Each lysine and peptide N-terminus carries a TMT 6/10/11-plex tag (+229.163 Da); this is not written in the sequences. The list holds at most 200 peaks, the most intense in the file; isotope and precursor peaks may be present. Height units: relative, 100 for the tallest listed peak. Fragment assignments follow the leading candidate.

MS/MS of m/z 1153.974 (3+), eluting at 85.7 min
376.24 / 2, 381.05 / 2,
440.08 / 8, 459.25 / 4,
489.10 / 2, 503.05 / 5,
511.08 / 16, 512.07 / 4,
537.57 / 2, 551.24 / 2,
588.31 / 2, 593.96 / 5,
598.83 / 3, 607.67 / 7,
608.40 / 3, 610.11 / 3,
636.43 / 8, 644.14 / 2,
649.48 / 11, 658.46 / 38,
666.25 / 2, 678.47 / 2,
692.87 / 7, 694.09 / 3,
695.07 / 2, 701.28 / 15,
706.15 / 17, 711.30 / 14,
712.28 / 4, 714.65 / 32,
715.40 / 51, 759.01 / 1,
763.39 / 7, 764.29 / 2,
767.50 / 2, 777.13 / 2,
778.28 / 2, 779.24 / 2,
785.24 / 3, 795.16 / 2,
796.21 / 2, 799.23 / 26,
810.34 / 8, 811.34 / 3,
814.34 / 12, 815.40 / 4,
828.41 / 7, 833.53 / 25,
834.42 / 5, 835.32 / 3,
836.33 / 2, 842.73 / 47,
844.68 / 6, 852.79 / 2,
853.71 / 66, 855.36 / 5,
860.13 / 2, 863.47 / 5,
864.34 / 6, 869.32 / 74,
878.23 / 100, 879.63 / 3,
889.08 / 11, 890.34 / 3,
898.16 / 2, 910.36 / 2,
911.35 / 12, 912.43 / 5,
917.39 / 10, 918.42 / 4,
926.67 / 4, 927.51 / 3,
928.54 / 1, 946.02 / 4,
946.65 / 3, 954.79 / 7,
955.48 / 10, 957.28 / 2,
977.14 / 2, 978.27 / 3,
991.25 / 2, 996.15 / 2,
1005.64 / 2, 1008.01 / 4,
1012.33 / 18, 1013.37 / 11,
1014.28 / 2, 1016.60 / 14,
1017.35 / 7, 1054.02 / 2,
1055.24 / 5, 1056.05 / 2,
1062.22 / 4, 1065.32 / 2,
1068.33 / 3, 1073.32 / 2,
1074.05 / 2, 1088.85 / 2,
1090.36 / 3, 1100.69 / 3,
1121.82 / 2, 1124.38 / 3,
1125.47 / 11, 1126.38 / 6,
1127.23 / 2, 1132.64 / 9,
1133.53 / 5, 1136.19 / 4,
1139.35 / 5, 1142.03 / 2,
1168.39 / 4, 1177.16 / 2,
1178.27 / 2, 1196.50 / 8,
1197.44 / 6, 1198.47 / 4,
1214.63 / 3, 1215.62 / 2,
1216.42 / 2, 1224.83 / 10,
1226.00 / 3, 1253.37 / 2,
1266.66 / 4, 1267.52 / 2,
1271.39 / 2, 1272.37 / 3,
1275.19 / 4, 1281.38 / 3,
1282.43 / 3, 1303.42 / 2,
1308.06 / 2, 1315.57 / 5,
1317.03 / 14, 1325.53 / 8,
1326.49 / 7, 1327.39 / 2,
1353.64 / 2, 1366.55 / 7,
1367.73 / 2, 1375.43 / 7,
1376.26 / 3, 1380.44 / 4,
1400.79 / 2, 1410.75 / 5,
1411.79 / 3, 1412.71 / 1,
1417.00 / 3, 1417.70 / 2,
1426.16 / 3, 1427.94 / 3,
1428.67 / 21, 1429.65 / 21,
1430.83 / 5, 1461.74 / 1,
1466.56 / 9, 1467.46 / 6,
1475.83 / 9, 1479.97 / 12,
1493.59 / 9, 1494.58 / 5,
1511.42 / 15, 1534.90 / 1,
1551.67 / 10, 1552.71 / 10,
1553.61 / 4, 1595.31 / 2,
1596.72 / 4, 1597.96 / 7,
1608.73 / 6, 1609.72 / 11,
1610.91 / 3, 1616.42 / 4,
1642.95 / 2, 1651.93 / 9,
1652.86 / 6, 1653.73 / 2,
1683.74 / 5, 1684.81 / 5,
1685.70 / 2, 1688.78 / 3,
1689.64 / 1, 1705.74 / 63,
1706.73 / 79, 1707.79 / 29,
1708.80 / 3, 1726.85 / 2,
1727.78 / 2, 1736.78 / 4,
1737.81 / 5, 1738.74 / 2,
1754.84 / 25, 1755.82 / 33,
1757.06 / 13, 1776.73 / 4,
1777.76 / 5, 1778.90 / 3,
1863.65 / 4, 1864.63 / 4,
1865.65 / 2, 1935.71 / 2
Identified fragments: 440.08 [y4] | 511.08 [y5] | 711.30 [y7] | 810.34 [y8] | 911.35 [y9] | 1012.33 [y10] | 1125.47 [y11] | 1196.50 [y12] | 1551.67 [y15] | 1608.73 [y16] | 1705.74 [y17] | 853.71 [y17^2+] | 1776.73 [y18] | 889.08 [y18^2+] | 1016.60 [y21^2+] | 503.05 [b3] | 917.39 [b5] | 1315.57 [b9] | 658.46 [b9^2+] | 1428.67 [b10] | 715.40 [b10^2+] | 1596.72 [b12] | 799.23 [b12^2+] | 1683.74 [b13] | 842.73 [b13^2+] | 1754.84 [b14] | 878.23 [b14^2+] | 955.48 [b16^2+] | 1132.64 [b19^2+] | 1224.83 [b21^2+] | 1275.19 [b22^2+] | 1737.81 [b14-NH3] | 1317.03 [b23-NH3^2+ or b23-H2O^2+] | 1325.53 [y13 or b23^2+] | 512.07 [y5 M+1] | 712.28 [y7 M+1] | 811.34 [y8 M+1] | 912.43 [y9 M+1] | 918.42 [b5 M+1] | 1013.37 [y10 M+1] | 1126.38 [y11 M+1] | 1197.44 [y12 M+1] | 1429.65 [b10 M+1] | 1552.71 [y15 M+1] | 1684.81 [b13 M+1] | 1706.73 [y17 M+1] | 1738.74 [b14-NH3 M+1] | 1755.82 [b14 M+1]
Leading candidate: GSEGKPSLTLPASAPGPEEALTTVTVAPAPR (prob. 0.99)
PTMs: only the fixed ones
Formula: C147[13C]8H257N37[15N]2O49
Share of listed intensity explained: 54%
Cleavages seen: 17 of 30
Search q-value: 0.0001
Protein match: Protein PRRC2A (PRRC2A, P48634)
Residues: 1270-1300
Organism: Homo sapiens
Measured neutral mass: 3458.900 Da
Order taken from the database: G1-E3, G4-K5, P6-T9, P11-A12, P17-E19, T25-V26, P28-R31

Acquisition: The sample material stems from Homo sapiens. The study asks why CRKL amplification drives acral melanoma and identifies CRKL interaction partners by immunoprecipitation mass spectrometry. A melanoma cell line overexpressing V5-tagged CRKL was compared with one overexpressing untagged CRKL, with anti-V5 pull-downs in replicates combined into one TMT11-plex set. Conditions of this sample: strain: WM3918; material: melanoma cells; genotype: CRKL overexpression; extract: anti-V5 immunoprecipitation; multiplexed groups: V5-tagged CRKL bait (6 replicates) and untagged CRKL control (5 replicates). Proteolysis was carried out with trypsin. MS instrument: Orbitrap Fusion Lumos | fragmentation: CID. MS2 resolution: low (0.5 m/z tolerance).